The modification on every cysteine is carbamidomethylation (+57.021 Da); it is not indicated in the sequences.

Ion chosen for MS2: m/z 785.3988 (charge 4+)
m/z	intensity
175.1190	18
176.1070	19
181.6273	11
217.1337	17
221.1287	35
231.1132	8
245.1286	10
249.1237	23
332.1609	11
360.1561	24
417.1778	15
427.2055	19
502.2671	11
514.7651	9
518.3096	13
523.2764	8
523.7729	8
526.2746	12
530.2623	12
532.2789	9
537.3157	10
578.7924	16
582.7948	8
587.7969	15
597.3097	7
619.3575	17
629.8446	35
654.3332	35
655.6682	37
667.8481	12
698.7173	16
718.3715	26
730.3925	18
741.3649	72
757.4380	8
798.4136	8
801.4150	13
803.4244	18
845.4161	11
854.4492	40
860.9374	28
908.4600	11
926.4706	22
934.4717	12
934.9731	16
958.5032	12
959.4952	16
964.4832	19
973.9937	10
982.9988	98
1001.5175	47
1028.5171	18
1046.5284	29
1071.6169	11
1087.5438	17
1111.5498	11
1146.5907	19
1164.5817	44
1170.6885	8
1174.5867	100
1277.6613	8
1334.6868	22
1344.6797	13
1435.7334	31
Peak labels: 175.1190 -> y1; 427.2055 -> y3; 526.2746 -> y4; 597.3097 -> y5; 654.3332 -> y6; 741.3649 -> y7; 854.4492 -> y8; 1001.5175 -> y9; 1164.5817 -> y10; 582.7948 -> y10++; 1277.6613 -> y11; 1334.6868 -> y12; 667.8481 -> y12++; 1435.7334 -> y13; 718.3715 -> y13++; 803.4244 -> y15++; 860.9374 -> y16++; 934.4717 -> y17++; 982.9988 -> y18++; 655.6682 -> y18+++; 249.1237 -> b2; 619.3575 -> b5; 959.4952 -> b8; 1046.5284 -> b9; 523.7729 -> b9++; 1174.5867 -> b10; 587.7969 -> b10++; 973.9937 -> y18-H2O++; 231.1132 -> b2-H2O; 332.1609 -> b3-H2O; 1028.5171 -> b9-H2O; 514.7651 -> b9-H2O++; 578.7924 -> b10-H2O++; 221.1287 -> a2; 1146.5907 -> a10; 217.1337 -> PF-CO internal; 245.1286 -> PF internal; 360.1561 -> PFD internal; 417.1778 -> PFDG internal; 530.2623 -> PFDGI internal; 934.9731 -> y17++ isotope
Proposed peptide: FTTIRPNESQPFDGITGLYFLSGAVHDR, 99%
Modified residues: none; Monoisotopic mass: 3137.5570 Da; Mass error: +2.9 ppm; Matched intensity: 77%; Cleavages seen: 20 of 27; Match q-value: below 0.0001; Measured neutral mass: 3137.566 Da

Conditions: This sample is of Cricetulus griseus origin. Conditions of this sample: strain: CHO-K1GS (non-antibody producing); material: cell pellet; medium: CD FortiCHO with 4 mM L-glutamine; treatment: cycloheximide before harvest; dose: 100 µg/ml for 5 min; time: 96 h (exponential phase). The digesting enzyme was trypsin. Instrument: Orbitrap Eclipse; fragmentation: HCD.